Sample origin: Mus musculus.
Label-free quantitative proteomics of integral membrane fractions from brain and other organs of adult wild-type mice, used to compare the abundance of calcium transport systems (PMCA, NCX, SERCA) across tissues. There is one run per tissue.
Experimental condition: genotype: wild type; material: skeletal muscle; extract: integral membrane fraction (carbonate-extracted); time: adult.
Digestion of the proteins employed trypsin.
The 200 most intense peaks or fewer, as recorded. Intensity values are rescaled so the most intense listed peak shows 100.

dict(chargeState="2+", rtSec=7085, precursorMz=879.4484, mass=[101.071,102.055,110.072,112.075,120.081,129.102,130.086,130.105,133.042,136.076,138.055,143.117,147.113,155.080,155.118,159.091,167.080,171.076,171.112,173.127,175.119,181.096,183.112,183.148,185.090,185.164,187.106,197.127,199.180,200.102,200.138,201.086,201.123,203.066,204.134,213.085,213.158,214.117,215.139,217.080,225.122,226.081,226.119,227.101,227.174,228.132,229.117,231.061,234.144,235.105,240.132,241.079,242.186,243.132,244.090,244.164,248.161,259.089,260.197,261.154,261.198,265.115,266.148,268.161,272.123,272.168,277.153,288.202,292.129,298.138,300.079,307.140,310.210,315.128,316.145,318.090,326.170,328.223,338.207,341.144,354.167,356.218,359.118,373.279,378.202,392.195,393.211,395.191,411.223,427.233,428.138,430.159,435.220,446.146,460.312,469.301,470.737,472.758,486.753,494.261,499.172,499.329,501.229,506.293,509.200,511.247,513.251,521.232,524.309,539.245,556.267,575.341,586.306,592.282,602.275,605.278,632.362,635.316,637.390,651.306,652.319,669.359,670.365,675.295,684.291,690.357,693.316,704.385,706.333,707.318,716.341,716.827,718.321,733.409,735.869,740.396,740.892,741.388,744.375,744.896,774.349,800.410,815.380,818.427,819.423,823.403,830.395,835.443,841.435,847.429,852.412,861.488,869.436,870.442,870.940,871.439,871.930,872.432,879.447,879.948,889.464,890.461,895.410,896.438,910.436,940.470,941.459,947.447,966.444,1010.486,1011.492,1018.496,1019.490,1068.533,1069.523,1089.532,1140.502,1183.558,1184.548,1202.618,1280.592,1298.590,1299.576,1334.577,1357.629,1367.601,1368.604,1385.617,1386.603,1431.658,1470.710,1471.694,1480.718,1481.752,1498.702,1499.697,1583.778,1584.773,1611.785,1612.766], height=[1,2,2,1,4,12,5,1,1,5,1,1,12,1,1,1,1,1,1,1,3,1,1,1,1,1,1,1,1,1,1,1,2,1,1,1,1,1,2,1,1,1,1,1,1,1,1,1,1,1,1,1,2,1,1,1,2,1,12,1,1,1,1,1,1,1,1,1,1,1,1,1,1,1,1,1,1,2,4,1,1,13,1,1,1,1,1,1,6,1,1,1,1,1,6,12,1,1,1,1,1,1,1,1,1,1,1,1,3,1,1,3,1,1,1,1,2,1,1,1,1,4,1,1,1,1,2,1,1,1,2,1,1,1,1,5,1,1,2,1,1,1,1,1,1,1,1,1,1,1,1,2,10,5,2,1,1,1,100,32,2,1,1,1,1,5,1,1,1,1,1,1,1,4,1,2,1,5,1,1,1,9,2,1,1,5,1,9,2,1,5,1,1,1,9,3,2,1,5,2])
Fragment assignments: 147.113 y1, 260.197 y2, 373.279 y3, 460.312 y4, 575.341 y5, 690.357 y6, 818.427 y7, 889.464 y8, 1018.496 y9, 1089.532 y10, 1202.618 y11, 744.375 y13(2+), 427.233 b3, 556.267 b4, 669.359 b5, 740.396 b6, 869.436 b7, 435.220 b7(2+), 940.470 b8, 470.737 b8(2+), 1068.533 b9, 1183.558 b10, 592.282 b10(2+), 1298.590 b11, 1385.617 b12, 693.316 b12(2+), 1498.702 b13, 1611.785 b14, 129.102 y1-H2O, 130.086 y1-NH3, 242.186 y2-H2O, 800.410 y7-H2O, 735.869 y13-NH3(2+), 539.245 b4-NH3, 652.319 b5-NH3, 852.412 b7-NH3, 1280.592 b11-H2O, 1367.601 b12-H2O, 1480.718 b13-H2O, 243.132 a2, 1357.629 a12, 1470.710 a13, 879.447 prec(2+), 173.127 internal SI-CO, 183.112 internal SI-H2O, 199.180 internal IL-CO, 200.102 internal AQ, 201.086 internal AE, 201.123 internal SI, 203.066 internal DS, 227.174 internal IL, 231.061 internal DD, 244.090 internal QD, 272.123 internal AEA, 315.128 internal AQD, 359.118 internal QDD, 430.159 internal AQDD, 101.071 imm(Q), 102.055 imm(E), 130.105 y1-H2O isotope, 261.198 y2 isotope, 670.365 b5 isotope, 870.442 b7 isotope, 871.439 b7 2nd isotope, 879.948 prec(2+) isotope, 890.461 y8 isotope, 1019.490 y9 isotope, 1368.604 b12-H2O isotope, 1499.697 b13 isotope
Suggested sequence: (fo)-IERELAEAQDDSILK (leaning, 80%)